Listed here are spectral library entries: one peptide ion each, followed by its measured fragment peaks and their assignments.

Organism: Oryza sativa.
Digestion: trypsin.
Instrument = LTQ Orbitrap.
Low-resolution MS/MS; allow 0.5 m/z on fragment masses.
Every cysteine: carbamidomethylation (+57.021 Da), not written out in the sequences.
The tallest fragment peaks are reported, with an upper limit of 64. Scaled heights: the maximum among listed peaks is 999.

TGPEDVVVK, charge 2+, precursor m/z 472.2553
147.15 / 10,
159.07 / 12,
227.08 / 11,
238.14 / 10,
246.26 / 21 [y2],
260.14 / 30,
345.22 / 12,
378.15 / 16,
384.64 / 11,
385.33 / 12,
387.25 / 158,
387.97 / 12,
393.35 / 999 [y7^2],
394.51 / 11,
421.92 / 85 [y8^2],
429.17 / 22,
444.35 / 29 [y4],
449.95 / 14,
453.93 / 15,
455.05 / 13,
463.26 / 147 [parent-H2O^2],
500.02 / 18,
514.20 / 11,
559.23 / 41 [y5],
581.25 / 18,
680.11 / 13,
684.17 / 19,
688.33 / 18,
698.16 / 13,
731.28 / 13,
773.36 / 22,
779.18 / 17,
785.52 / 103 [y7],
786.67 / 21 [y7 M+1],
796.52 / 13,
797.38 / 40 [b8],
798.28 / 14 [b8 M+1],
842.51 / 32 [y8]
Estimated probability: 99%

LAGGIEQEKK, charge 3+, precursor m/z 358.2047
129.07 / 12,
129.92 / 13,
157.10 / 59 [a2],
171.14 / 70,
185.05 / 78 [b2],
199.09 / 115,
257.57 / 15,
266.40 / 17,
275.27 / 32 [y2],
299.29 / 28 [b4],
303.41 / 13,
319.18 / 14,
323.05 / 51,
332.53 / 82,
338.03 / 40,
339.43 / 14,
340.21 / 21,
345.27 / 10,
346.07 / 13,
347.03 / 20,
349.22 / 143,
350.05 / 12,
351.18 / 17,
416.28 / 11,
418.26 / 11,
419.30 / 14,
428.16 / 31,
433.27 / 54,
434.09 / 18,
435.17 / 13,
436.20 / 12,
444.78 / 999 [y8^2],
445.42 / 250,
471.63 / 13,
472.45 / 14,
474.21 / 16,
480.41 / 542 [y9^2],
483.39 / 12,
485.61 / 15,
517.30 / 392,
531.37 / 42,
544.44 / 12,
614.35 / 19,
616.35 / 17
Estimated probability: 99%